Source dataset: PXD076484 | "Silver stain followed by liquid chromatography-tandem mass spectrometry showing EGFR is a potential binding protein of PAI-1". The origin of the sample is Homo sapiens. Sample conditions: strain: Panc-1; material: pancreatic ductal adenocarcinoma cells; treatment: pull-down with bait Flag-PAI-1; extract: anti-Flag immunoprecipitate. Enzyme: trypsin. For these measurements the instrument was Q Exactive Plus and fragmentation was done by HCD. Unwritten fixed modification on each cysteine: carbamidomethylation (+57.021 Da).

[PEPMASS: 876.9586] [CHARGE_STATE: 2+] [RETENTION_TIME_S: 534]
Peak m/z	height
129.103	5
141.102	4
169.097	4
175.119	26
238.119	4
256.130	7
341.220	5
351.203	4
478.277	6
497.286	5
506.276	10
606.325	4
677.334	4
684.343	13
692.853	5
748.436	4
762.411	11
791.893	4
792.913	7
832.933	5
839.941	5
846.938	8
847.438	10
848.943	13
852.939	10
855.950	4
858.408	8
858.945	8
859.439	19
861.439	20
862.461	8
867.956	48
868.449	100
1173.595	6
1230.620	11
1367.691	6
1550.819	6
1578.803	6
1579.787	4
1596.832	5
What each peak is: 175.119 = y1, 606.325 = y6, 762.411 = y8, 692.853 = y15^2+, 792.913 = y17^2+, 169.097 = b2, 256.130 = b3, 506.276 = b5, 1578.803 = b18, 1173.595 = y13-NH3, 1230.620 = y14-NH3, 1367.691 = y15-NH3, 684.343 = y15-NH3^2+, 832.933 = y18-NH3^2+, 238.119 = b3-H2O, 351.203 = b4-H2O, 141.102 = a2, 478.277 = a5, 867.956 = precursor-H2O^2+, 868.449 = precursor-NH3^2+
Interpretation: APSIHGGSGGR[Methyl]GVSVSSAR
Reliability: doubtful
Neutral mass: 1751.903 Da